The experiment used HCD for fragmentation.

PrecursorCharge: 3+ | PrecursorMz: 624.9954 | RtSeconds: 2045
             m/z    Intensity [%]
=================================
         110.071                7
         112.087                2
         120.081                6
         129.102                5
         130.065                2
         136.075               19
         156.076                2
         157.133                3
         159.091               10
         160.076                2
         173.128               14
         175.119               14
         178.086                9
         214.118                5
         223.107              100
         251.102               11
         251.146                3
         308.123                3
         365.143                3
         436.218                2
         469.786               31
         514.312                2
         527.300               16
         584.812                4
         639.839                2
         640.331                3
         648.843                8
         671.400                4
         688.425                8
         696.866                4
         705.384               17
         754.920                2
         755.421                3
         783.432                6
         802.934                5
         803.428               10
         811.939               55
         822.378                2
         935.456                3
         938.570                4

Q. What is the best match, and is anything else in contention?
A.
1. SYGGVIQDDHIPFLRR [0.99]

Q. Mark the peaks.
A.
110.071: imm. H
112.087: imm. R-NH3
120.081: imm. F
136.075: imm. Y
175.119: y1
214.118: int GGV
223.107: a2
251.102: b2
308.123: b3
365.143: b4
469.786: y7++
514.312: int PFLR
527.300: y8++
584.812: y9++
639.839: y10-H2O++
640.331: y10-NH3++
648.843: y10++
671.400: y5-NH3
688.425: y5
696.866: y11-NH3++
705.384: y11++
754.920: y12++
755.421: y12++ isotope
783.432: y13++
802.934: y14-H2O++
803.428: y14-NH3++
811.939: y14++
938.570: y7